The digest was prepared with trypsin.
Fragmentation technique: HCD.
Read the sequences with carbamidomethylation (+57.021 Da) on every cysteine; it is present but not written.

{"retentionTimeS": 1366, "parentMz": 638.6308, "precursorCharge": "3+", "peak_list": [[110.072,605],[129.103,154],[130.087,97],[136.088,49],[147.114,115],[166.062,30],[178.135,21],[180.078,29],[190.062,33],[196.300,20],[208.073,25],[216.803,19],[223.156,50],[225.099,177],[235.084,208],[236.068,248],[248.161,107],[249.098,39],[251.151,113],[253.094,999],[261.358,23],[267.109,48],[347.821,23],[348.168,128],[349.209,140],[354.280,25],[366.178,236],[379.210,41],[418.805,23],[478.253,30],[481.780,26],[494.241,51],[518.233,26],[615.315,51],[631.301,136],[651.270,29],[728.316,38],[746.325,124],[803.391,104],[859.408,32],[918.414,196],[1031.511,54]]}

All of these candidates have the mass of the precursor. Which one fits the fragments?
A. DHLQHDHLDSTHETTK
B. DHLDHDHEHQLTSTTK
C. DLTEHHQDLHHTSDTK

Which one? A, DHLQHDHLDSTHETTK.

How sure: 99%
Fragment matches: 147.114 (y1); 248.161 (y2); 349.209 (y3); 478.253 (y4); 615.315 (y5); 803.391 (y7); 918.414 (y8); 1031.511 (y9); 253.094 (b2); 366.178 (b3); 494.241 (b4); 631.301 (b5); 746.325 (b6); 129.103 (y1-H2O); 130.087 (y1-NH3); 235.084 (b2-H2O); 348.168 (b3-H2O); 728.316 (b6-H2O); 225.099 (a2); 223.156 (HL-CO internal); 249.098 (HE-H2O internal); 251.151 (HL internal); 267.109 (HE internal); 379.210 (HLQ internal); 110.072 (imm. H)